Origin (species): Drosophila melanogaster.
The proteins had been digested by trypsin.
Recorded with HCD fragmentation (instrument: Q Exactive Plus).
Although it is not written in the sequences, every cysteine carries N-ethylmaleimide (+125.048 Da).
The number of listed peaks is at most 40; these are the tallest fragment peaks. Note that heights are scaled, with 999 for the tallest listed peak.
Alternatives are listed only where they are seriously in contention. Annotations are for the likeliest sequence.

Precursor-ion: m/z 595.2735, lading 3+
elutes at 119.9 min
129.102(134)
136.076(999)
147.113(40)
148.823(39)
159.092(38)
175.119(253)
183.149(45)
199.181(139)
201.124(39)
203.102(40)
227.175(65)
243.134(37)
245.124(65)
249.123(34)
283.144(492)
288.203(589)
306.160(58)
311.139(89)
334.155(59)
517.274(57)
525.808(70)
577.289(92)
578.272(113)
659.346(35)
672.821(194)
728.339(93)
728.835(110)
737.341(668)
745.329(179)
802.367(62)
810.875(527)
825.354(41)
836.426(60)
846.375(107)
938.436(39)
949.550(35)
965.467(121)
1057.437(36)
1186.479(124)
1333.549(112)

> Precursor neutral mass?
Using (m/z − 1.00728) × 3, the mass is 1782.799 Da.

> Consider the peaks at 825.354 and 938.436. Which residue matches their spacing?
That is a gap of 113.082, so it matches leucine or isoleucine (L/I) (residue mass 113.084).

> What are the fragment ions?
ion	m/z
y1 +R	175.12
y2 +L	288.20
y4 +ND	517.27
y5 +C	745.33
y6 +T	846.38
y10^2	672.82
y11^2 +E	737.34
y12^2 +F	810.88
b2 +YF	311.14
b6	825.35
b7 +L	938.44
y11-H2O^2	728.34
y11-NH3^2	728.84
y12-NH3^2	802.37
a2	283.14
imm Y	136.08

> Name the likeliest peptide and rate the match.
YFENRDLTCNDLR
Posterior probability: 99%

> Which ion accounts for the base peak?
m/z 136.076 is identified as imm Y, representing the immonium ion of tyrosine.

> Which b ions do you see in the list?
b2, b6 and b7.

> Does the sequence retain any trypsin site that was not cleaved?
After R5; 1 in total.